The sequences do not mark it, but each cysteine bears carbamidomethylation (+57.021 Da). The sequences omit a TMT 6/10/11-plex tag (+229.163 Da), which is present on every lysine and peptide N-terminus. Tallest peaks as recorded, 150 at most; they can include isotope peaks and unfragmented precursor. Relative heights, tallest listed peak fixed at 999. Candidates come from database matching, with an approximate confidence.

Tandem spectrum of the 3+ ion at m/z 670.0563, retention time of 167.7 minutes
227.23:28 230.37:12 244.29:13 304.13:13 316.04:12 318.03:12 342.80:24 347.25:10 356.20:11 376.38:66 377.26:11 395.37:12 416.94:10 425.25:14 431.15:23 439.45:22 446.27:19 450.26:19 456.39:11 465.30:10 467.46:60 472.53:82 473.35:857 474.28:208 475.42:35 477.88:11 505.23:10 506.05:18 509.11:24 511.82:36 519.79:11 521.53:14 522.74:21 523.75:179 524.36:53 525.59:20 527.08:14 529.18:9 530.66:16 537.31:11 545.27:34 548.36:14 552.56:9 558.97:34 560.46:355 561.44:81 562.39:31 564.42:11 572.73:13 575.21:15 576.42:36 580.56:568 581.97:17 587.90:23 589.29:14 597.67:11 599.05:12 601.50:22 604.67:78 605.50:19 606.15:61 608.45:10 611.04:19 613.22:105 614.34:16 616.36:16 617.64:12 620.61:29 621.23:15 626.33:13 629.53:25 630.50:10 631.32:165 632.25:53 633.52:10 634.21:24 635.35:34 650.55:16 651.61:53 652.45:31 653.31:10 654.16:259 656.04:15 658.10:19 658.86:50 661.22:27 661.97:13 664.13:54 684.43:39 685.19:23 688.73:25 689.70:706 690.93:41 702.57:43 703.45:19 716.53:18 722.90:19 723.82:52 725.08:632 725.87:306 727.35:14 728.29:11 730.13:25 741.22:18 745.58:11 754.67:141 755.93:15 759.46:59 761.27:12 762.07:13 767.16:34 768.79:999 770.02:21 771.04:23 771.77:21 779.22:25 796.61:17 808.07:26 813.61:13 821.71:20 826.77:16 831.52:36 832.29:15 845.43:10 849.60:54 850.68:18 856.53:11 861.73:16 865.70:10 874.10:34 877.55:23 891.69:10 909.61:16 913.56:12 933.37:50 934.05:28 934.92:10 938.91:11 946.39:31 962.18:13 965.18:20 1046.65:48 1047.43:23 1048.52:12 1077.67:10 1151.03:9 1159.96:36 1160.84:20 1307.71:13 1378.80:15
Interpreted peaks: [(376.38, "y1"), (377.26, "y1 M+1"), (467.46, "b7++"), (473.35, "y2"), (523.75, "b8++"), (545.27, "b3"), (560.46, "y3"), (561.44, "y3 M+1"), (580.56, "b9++"), (631.32, "y4"), (632.25, "y4 M+1"), (654.16, "b10++"), (684.43, "y5-H2O"), (689.70, "b11++"), (702.57, "y5"), (703.45, "y5 M+1"), (725.08, "b12++"), (768.79, "b13++"), (831.52, "y6-H2O"), (849.60, "y6"), (850.68, "y6 M+1"), (1046.65, "b8")]
Shortlist:
- DEAALFGLIFAASPK (prob. 99%)
Mods: only the fixed ones
Calculated mass: 2007.1447 Da
Bond coverage: 9 of 14
Source protein: Conserved oligomeric Golgi complex subunit 3 (PAPYR_8106, A0ABQ8UBG5)
Organism: Paratrimastix pyriformis

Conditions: Organism: Paratrimastix pyriformis. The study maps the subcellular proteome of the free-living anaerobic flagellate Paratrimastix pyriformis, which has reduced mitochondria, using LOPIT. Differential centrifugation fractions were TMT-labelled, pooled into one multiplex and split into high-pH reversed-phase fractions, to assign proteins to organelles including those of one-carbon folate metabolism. Proteins were digested with trypsin. Spectra were recorded on Orbitrap Fusion using CID fragmentation. Fragment tolerance: 0.5 m/z.